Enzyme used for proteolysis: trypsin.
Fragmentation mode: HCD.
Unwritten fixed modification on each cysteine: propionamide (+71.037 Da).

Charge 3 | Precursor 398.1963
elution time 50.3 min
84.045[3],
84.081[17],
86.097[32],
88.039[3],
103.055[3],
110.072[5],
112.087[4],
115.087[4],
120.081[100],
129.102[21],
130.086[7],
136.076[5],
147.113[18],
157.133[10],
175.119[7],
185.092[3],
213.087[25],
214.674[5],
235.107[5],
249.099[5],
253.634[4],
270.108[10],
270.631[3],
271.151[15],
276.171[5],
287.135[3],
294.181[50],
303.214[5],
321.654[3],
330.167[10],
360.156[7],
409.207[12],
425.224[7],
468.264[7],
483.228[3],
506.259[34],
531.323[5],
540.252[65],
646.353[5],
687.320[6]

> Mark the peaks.
84.08 -> imm K-NH3; 88.04 -> imm D; 112.09 -> imm R-NH3; 120.08 -> imm F; 129.10 -> y1-H2O; 130.09 -> y1-NH3; 147.11 -> y1; 185.09 -> int. PD-CO; 213.09 -> int. PD; 253.63 -> y4²⁺; 270.11 -> int. PGD; 270.63 -> b6²⁺; 271.15 -> b3; 276.17 -> y2-H2O; 294.18 -> y2; 360.16 -> int. DFP; 409.21 -> y3; 425.22 -> b5; 506.26 -> y4; 540.25 -> b6; 687.32 -> b7

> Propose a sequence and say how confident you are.
GGRPGDFPDFK
Probability correct: 0.99

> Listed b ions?
b3, b5, b6 and b7.

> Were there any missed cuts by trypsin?
Zero missed sites.